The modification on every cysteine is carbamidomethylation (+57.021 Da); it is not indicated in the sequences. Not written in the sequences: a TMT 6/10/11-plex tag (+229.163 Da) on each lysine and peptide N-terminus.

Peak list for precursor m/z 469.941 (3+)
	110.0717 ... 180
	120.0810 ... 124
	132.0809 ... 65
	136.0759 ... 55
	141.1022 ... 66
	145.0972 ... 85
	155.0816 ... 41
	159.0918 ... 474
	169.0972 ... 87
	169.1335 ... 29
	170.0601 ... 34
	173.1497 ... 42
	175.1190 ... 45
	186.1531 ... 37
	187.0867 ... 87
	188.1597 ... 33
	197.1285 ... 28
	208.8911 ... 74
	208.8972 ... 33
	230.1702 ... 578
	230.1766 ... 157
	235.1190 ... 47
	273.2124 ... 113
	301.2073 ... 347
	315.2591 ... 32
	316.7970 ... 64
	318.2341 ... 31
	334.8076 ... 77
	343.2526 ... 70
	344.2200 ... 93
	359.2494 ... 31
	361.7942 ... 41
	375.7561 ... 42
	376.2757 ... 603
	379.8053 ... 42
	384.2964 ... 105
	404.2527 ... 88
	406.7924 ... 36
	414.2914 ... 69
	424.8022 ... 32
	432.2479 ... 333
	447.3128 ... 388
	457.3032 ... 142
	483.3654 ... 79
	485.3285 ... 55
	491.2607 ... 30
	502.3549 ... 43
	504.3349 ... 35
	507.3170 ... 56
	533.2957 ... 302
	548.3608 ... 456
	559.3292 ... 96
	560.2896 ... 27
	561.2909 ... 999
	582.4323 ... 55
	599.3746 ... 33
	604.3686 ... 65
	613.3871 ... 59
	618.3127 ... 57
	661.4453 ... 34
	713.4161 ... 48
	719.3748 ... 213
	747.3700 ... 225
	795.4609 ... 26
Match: AMEWITAK (secure, 99%)
Mods: only the fixed ones
Explained intensity: 63%
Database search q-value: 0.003
Organism: Homo sapiens
Precursor neutral mass: 1406.801 Da
Order not shown by the fragments: none
Annotation: 159.0918 -> imm. W, 230.1702 -> whole tag, 273.2124 -> a1, 301.2073 -> b1, 359.2494 -> y1-NH3, 376.2757 -> y1, 404.2527 -> a2, 432.2479 -> b2, 447.3128 -> y2, 533.2957 -> a3, 548.3608 -> y3, 561.2909 -> b3, 661.4453 -> y4, 719.3748 -> a4, 747.3700 -> b4

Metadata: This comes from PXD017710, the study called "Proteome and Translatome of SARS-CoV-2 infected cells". The sample was obtained from Homo sapiens. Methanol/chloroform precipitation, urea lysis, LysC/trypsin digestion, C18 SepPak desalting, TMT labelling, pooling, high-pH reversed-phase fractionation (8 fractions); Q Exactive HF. Conditions of this sample: run type: fraction series; material: cells; fraction: 7. Digested with trypsin. Which instrument and fragmentation? Q Exactive HF and HCD.